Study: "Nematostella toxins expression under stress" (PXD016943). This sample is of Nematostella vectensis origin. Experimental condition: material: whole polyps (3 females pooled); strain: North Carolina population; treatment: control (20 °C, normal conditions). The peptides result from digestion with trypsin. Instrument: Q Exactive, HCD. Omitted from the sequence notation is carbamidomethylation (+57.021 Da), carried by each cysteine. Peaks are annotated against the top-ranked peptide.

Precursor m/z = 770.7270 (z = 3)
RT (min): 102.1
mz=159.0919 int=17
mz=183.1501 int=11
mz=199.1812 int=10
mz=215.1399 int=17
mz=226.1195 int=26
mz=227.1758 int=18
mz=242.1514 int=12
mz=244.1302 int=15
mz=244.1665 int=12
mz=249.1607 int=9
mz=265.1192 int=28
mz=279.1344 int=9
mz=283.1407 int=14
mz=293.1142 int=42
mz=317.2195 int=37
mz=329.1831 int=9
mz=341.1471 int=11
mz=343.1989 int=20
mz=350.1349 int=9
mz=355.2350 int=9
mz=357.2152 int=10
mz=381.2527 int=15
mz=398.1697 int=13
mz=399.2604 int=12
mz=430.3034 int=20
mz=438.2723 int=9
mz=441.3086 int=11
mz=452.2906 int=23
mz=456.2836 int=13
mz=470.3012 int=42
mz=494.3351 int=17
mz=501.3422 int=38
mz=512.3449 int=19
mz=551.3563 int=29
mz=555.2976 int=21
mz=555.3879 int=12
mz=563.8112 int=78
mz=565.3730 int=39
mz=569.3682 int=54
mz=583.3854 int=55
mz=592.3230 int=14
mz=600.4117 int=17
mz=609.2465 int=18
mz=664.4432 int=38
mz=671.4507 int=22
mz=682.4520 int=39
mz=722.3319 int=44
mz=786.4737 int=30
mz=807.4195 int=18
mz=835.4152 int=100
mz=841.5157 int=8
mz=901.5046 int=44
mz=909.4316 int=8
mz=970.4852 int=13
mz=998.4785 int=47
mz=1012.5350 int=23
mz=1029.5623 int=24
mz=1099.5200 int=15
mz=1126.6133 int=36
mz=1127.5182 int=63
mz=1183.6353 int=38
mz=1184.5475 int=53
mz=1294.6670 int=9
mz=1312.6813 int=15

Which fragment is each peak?
- y3, 317.2195
- y4, 430.3034
- y5, 501.3422
- y6, 600.4117
- y7, 671.4507
- y8, 786.4737
- y9, 901.5046
- y10, 1029.5623
- y11, 1126.6133
- y11^2+, 563.8112
- y12, 1183.6353
- y12^2+, 592.3230
- y13, 1312.6813
- b4, 609.2465
- b5, 722.3319
- b6, 835.4152
- b7, 998.4785
- b8, 1127.5182
- b9, 1184.5475
- y6-NH3, 583.3854
- y10-NH3, 1012.5350
- y11-NH3^2+, 555.2976
- y13-H2O, 1294.6670
- a6, 807.4195
- a7, 970.4852
- int. LL-CO, 199.1812
- int. PQ, 226.1195
- int. LL, 227.1758
- int. AVA, 242.1514
- int. YE-CO, 265.1192
- int. GPQ, 283.1407
- int. YE, 293.1142
- int. PQD, 341.1471
- int. YEG, 350.1349
- int. AVAL, 355.2350
- int. GPQD, 398.1697

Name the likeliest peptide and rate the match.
{"YRCELLYEGPQDDAVALGIK": "99%"}

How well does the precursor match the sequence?
By calculation the m/z is 770.7193, which means an error of +9.9 ppm.